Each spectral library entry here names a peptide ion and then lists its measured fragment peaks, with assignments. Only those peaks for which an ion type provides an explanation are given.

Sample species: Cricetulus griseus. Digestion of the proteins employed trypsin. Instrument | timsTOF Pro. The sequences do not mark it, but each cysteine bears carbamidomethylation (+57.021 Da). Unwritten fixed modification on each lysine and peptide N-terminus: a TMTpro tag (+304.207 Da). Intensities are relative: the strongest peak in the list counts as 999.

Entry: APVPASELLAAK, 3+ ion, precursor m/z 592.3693
m=102.056 h=18 immonium E
m=238.119 h=85 PAS-H2O internal
m=256.129 h=30 PAS internal
m=305.211 h=44 intact tag
m=348.257 h=42 a1
m=376.250 h=224 b1
m=385.169 h=42 PASE internal
m=451.320 h=102 y1
m=473.304 h=66 b2
m=522.356 h=180 y2
m=544.375 h=204 a3
m=572.370 h=999 b3
m=706.475 h=84 y4
m=712.461 h=23 a5
m=740.461 h=80 b5
m=809.482 h=70 b6-H2O
m=819.564 h=16 y5
m=928.537 h=31 a7
m=956.535 h=153 b7
Confidence: 99%

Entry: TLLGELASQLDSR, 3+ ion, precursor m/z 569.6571
m=175.117 h=811 y1
m=245.126 h=154 y2-NH3
m=262.150 h=202 y2
m=406.262 h=568 b1
m=490.259 h=226 y4
m=519.346 h=912 b2
m=632.429 h=376 b3
m=689.449 h=999 b4
m=705.350 h=769 y6
m=776.389 h=627 y7
m=790.499 h=284 a5
m=818.493 h=946 b5
m=889.478 h=151 y8
Confidence: 99%

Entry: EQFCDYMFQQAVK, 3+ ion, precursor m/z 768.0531
m=101.072 h=34 immonium Q
m=120.082 h=999 immonium F
m=136.077 h=593 immonium Y
m=257.124 h=89 QQ internal
m=434.255 h=71 b1
m=451.318 h=279 y1
m=550.387 h=252 y2
m=562.311 h=199 b2
m=621.423 h=266 y3
m=709.382 h=207 b3
m=732.449 h=55 y4-NH3
m=749.482 h=182 y4
m=860.516 h=63 y5-NH3
m=877.542 h=75 y5
m=984.440 h=491 b5
m=1147.501 h=246 b6
m=1278.545 h=70 b7
Confidence: 99%

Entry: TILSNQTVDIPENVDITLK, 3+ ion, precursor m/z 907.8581
m=440.212 h=177 PENV internal
m=451.318 h=420 y1
m=519.348 h=270 b2
m=555.239 h=349 PENVD internal
m=564.404 h=365 y2
m=632.428 h=627 b3
m=665.451 h=838 y3
m=719.464 h=320 b4
m=778.534 h=272 y4
m=833.502 h=283 b5
m=893.558 h=681 y5
m=961.558 h=232 b6
m=992.622 h=125 y6
m=1044.588 h=592 b7-H2O
m=1062.621 h=524 b7
m=1143.660 h=333 b8-H2O
m=1258.692 h=215 b9-H2O
m=1276.693 h=269 b9
m=1332.770 h=999 y9
m=1828.995 h=182 b14
Confidence: 99%